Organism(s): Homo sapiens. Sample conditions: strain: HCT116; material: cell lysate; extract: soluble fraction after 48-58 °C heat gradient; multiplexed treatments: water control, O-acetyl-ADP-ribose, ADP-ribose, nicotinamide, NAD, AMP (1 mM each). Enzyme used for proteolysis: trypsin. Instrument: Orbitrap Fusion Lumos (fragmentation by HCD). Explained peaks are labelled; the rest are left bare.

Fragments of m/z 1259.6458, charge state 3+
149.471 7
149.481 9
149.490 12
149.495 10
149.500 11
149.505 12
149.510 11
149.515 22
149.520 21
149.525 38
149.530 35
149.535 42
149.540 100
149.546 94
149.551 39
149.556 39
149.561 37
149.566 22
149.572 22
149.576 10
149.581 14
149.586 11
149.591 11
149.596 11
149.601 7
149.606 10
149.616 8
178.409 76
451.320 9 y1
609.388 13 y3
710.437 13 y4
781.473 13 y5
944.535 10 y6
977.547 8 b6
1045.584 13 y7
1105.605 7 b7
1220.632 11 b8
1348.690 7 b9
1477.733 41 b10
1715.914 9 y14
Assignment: (tmtpro)-VIETTEQDQEPSEATVGNGEVTLTYATGTK(tmtpro) (confidence 90%)
PTMs: a TMTpro tag on the N-terminus and a TMTpro tag on K30; Calculated mass: 3775.9137 Da; Bond coverage: 12 of 29; Source protein: Nuclear factor NF-kappa-B p105 subunit (NFKB1, P19838); Residues: 461-490; Precursor neutral mass: 3775.916 Da